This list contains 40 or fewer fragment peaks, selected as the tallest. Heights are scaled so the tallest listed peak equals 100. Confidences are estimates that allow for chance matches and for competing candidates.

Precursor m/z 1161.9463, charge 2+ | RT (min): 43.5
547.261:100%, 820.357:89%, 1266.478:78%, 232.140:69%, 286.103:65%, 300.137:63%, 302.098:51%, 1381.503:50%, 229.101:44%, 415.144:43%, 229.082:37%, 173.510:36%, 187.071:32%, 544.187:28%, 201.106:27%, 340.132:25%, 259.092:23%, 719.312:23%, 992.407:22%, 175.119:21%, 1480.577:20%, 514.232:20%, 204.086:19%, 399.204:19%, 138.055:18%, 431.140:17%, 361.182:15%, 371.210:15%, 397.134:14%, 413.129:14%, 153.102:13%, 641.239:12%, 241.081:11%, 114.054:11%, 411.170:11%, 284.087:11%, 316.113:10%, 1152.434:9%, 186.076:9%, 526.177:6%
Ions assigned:
y1 +R 175.119
y2 +G 232.140
y3 +E 361.182
y4 +W 547.261
y6 +GD 719.312
y7 +T 820.357
y9 +GD 992.407
y10 +C(cam) 1152.434
y12 +GG 1266.478
y13 +D 1381.503
y14 +V 1480.577
b1 +(ac)-A 114.054
b2 +D 229.082
b3 +G 286.103
b4 +E 415.144
b5 +E 544.187
b6 +P 641.239
b4-H2O 397.134
b5-H2O 526.177
internal GE 187.071
internal PM-CO 201.106
internal PM 229.101
internal EE-H2O 241.081
internal EE 259.092
internal DGE-H2O 284.087
internal PMA 300.137
internal DGE 302.098
internal GEE 316.113
internal PMAV 399.204
internal DGEE 431.140
internal PMAVD 514.232
Suggested sequence: (ac)-ADGEEPMAVDGGC(cam)GDTGDWEGR (99%)
Mods: acetylation on the N-terminus and carbamidomethylation on C13
Elemental formula: C92H135N27O40S2
Calculated monoisotopic mass: 2321.8801 Da
Mass error: -0.9 ppm
Explained intensity: 87%
Cleavages seen: 17 of 21
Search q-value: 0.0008
From protein: Isoform 2 of NEDD8-activating enzyme E1 catalytic subunit (UBA3, Q8TBC4-2)
Protein positions: 2-23
Species: Homo sapiens
Order not shown by the fragments: M7-A8, G14-D15, G17-D18

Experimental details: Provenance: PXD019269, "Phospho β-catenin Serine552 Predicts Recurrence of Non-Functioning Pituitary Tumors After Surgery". The sample under study is from Homo sapiens. SDS lysis of frozen tumour tissue, pooling per subgroup, trypsin digestion, TMT 4-plex labelling, basic pH RP fractionation into 12 fractions, TiO2 phosphopeptide enrichment; nanoLC-MS/MS on Orbitrap Fusion/Velos, HCD, data-dependent. Conditions of this sample: material: pituitary tumour tissue; clinical group: non-functioning pituitary tumour; extract: TiO2 phosphopeptide enrichment; tmt channels: non-invasive/non-recurrent (126), invasive (127, 129), recurrent (130); fraction: bRPLC fraction 2. Proteolysis was carried out with trypsin. Fragmentation used: HCD.